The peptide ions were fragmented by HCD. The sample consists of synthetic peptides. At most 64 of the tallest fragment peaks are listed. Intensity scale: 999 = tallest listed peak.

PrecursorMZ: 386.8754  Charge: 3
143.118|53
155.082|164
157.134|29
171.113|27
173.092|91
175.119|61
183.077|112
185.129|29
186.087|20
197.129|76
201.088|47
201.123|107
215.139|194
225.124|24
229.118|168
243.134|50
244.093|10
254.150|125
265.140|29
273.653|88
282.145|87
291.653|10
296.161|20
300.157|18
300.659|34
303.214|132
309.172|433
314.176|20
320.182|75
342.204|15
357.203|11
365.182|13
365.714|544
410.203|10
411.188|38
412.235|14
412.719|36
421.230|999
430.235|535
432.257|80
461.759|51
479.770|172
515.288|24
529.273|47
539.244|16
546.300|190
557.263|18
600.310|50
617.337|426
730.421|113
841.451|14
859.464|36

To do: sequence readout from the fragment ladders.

Charge 3+ and m/z 386.8754 put the neutral mass of the precursor at 1157.604 Da.

Starting from water plus a proton (19.018), the y series reads from the C-terminus:
y1 175.119: +156.101 = R
y2 303.214: +128.095 = K
y3 432.257: +129.043 = E
y4 546.300: +114.043 = N
y5 617.337: +71.037 = A
y6 730.421: +113.084 = L/I
y7 859.464: +129.043 = E
Intact peptide (MH+) less the final y ion: 299.15 = a gap consistent with L/I + W

For the b series, read from the N-terminus and start from a proton (1.007):
b2 201.088: +200.081 = a gap consistent with A + E
b3 300.157: +99.069 = V

What the steps support is (200.081 Da)VELANEKR; they leave the rest open. L stands for leucine or isoleucine, which have the same mass.

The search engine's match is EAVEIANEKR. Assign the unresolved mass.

EA weighs 200.080, for the gap of 200.081.
The peptide's calculated mass is 1157.604 Da.

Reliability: 99%
Annotation:
ion	m/z
int. AV-CO	143.12
int. IA-CO	157.13
int. AV	171.11
a_2	173.09
y_1	175.12
b_2-H2O	183.08
int. IA	185.13
int. AN	186.09
b_2	201.09
int. VE-CO	201.12
int. EI-CO	215.14
int. EI-H2O	225.12
int. VE	229.12
int. EI	243.13
int. NE	244.09
y_4-NH3^2+	265.14
y_4^2+	273.65
b_3-H2O	282.15
b_3	300.16
y_5-NH3^2+	300.66
y_2	303.21
y_5^2+	309.17
y_8^3+	320.18
int. VEI	342.20
y_6-NH3^2+	357.20
y_6^2+	365.71
b_4-H2O	411.19
y_7-H2O^2+	421.23
y_7^2+	430.24
y_3	432.26
y_8^2+	479.77
y_9^2+	515.29
y_4-NH3	529.27
y_4	546.30
y_5-NH3	600.31
y_5	617.34
y_6	730.42
y_7-H2O	841.45
y_7	859.46